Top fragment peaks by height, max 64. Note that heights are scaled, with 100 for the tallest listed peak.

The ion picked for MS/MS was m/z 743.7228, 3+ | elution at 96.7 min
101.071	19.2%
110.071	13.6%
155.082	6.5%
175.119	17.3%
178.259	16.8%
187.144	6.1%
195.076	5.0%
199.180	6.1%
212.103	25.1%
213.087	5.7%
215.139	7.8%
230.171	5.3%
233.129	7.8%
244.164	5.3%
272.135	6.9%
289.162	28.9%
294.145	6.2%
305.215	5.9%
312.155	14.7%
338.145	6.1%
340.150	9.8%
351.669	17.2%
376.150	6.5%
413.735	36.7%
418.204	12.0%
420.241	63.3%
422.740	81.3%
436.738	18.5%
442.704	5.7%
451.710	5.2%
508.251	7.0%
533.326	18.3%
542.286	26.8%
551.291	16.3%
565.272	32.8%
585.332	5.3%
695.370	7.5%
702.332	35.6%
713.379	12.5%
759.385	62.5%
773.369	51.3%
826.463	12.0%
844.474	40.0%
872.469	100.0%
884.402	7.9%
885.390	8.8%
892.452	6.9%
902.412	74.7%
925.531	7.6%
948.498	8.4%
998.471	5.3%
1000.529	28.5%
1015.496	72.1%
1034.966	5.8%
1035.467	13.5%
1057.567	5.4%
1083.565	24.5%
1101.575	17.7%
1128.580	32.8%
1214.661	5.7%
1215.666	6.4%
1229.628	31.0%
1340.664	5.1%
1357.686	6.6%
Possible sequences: {"[+304.2071]-DLN[-17.0265]ELQTLIEAHFENR": 0.75}
Assignments: 872.469 -> b5, 902.412 -> y7, 1015.496 -> y8, 420.241 -> b1, 759.385 -> b4, 773.369 -> y6, 844.474 -> a5, 702.332 -> y5, 565.272 -> y4, 1128.580 -> y9, 1229.628 -> y10, 289.162 -> y2, 1000.529 -> b6, 1083.565 -> b7-H2O, 101.071 -> immonium Q, 533.326 -> b2, 1101.575 -> b7, 175.119 -> y1, 351.669 -> y5²⁺, 110.071 -> immonium H, 418.204 -> y3, 340.150 -> LN[-17.0265]E internal, 885.390 -> y7-NH3, 884.402 -> y7-H2O, 215.139 -> TL internal, 508.251 -> y8²⁺, 272.135 -> y2-NH3, 1357.686 -> y11, 1215.666 -> b8 iso1, 187.144 -> TL-CO internal, 338.145 -> EAH internal, 305.215 -> tag ion, 1214.661 -> b8, 442.704 -> y7-H2O²⁺, 998.471 -> y8-NH3, 451.710 -> y7²⁺, 1340.664 -> y11-NH3

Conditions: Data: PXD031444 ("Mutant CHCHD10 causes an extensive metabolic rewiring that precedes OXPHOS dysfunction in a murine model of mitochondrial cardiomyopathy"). Source species: Mus musculus. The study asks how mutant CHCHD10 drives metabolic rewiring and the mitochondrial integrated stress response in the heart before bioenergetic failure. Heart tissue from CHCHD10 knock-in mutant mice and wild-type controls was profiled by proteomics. Digestion of the proteins employed trypsin. The instrument was Orbitrap Fusion Lumos, and the fragmentation method was HCD.